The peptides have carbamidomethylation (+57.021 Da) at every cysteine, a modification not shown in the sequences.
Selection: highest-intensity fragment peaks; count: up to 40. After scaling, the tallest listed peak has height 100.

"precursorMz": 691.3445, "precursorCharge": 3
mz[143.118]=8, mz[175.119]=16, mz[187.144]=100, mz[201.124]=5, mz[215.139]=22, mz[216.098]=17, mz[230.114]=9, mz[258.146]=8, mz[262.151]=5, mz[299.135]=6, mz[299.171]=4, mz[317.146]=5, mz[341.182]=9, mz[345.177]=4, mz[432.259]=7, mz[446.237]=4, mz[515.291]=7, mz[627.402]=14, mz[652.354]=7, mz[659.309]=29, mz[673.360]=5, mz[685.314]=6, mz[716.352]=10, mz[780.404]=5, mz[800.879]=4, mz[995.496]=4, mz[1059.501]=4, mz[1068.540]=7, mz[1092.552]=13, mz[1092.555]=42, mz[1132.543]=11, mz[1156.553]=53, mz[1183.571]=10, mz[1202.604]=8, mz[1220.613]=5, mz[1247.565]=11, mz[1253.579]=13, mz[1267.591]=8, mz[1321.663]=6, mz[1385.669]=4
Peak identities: y1 175.119; y2 262.151; y4 432.259; y6 716.352; y9 1059.501; y10 1156.553; y12 1385.669; y14^2+ 800.879; b2 215.139; y5-64 515.291; y6-64 652.354; y9-64 995.496; y10-64 1092.555; y11-64 1220.613; y11-17 1267.591; y12-64 1321.663; b4-18 341.182; a2 187.144; internal LS 201.124; internal SQ 216.098; internal QT 230.114; internal LSG 258.146; internal SQT-18 299.135; internal SQT 317.146; internal SGLS 345.177
First choice: TLSGLSQTQPSQQHM[Oxidation]GLSR - 0.99
Modifications: oxidation on M15
Elemental formula: C84H142N28O31S
Calculated mass: 2071.0117 Da
Error: +0.0 ppm
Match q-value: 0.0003
Precursor neutral mass: 2071.012 Da
Residues the ladder does not order: T1-L2, S3-L5, S6-Q7, T8-Q9, S11-Q13, H14-M15, G16-L17

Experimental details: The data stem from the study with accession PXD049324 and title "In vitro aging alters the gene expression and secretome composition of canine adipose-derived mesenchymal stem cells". Organism(s): Canis lupus familiaris. The sample was digested using trypsin. The mass spectrometer was Q Exactive Plus.